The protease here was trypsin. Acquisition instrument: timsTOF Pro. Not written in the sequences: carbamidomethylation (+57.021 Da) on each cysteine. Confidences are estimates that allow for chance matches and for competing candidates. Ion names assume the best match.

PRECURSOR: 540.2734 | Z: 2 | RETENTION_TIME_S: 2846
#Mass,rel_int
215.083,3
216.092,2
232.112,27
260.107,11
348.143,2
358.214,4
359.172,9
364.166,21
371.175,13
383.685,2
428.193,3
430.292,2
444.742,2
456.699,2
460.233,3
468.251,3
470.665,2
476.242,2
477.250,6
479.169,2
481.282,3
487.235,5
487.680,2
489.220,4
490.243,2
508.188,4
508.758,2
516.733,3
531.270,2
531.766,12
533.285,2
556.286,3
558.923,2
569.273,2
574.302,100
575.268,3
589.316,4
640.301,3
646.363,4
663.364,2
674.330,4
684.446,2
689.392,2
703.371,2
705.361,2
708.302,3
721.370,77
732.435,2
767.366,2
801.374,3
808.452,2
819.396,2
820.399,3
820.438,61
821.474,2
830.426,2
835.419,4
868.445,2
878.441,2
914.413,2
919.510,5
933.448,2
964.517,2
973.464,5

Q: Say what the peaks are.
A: 232.112 a(2), 260.107 b(2), 358.214 int. FPL, 359.172 b(3), 364.166 y(3), 371.175 int. PLC, 477.250 y(4), 531.270 parent-H2O++, 531.766 parent-NH3++, 574.302 y(5), 721.370 y(6), 820.438 y(7), 919.510 y(8)

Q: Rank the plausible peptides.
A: CVVFPLCGK, probability 0.99

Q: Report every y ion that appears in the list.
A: y3, y4, y5, y6, y7 and y8.

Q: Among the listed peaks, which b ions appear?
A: b2 and b3.

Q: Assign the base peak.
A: m/z 574.302 is due to y(5), that is, the last 5 residues (PLCGK), charge 1+.

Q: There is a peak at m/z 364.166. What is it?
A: m/z 364.166 = y(3); the last 3 residues (CGK), charge 1+.